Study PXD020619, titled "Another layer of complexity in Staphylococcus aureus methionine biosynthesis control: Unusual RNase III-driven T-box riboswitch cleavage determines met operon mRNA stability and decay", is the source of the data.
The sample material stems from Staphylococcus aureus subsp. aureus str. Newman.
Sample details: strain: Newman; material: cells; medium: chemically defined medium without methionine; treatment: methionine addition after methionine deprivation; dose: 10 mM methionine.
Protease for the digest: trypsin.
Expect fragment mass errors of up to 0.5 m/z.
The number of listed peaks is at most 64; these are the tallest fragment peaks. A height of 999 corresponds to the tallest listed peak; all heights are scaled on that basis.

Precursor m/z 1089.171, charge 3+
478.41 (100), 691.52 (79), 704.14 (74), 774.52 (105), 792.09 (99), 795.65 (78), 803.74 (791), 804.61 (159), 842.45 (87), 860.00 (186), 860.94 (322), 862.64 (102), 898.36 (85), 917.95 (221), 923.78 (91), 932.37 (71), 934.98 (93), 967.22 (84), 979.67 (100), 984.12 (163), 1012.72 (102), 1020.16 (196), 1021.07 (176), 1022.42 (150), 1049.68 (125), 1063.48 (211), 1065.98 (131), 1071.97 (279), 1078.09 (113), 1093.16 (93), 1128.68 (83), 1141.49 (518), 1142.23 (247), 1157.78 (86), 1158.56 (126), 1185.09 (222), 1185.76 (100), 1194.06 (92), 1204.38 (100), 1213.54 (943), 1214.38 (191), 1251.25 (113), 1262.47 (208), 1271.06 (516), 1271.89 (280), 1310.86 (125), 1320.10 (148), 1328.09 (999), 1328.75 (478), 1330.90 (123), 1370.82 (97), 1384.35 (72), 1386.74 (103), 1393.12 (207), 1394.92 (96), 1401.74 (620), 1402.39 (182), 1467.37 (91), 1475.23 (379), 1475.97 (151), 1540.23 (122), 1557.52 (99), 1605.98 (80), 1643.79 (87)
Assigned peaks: y4 = 478.41, y14 = 1605.98, y14^2+ = 803.74, y15^2+ +L = 860.00, y16^2+ +D = 917.95, y19^2+ +SGF = 1063.48, y23^2+ = 1213.54, y24^2+ +D = 1271.06, y25^2+ +N = 1328.09, b8 = 898.36, b11 +SVG = 1141.49, b15^2+ = 774.52, b24^2+ = 1330.90, b26^2+ +GA = 1394.92
Putative IDs:
1) TSEFFNDGSVGSGFDLPDK[+8.0142]TC[+57.0215]ETC[+57.0215]GAPLIK[+8.0142] [85%]
2) something unlisted [15%]
Bond coverage: 10 of 29 | Precursor neutral mass: 3264.491 Da | Stretches of unproven order: T1-F5, S9-G11, S12-F14, P17-C24, G25-A26, P27-K30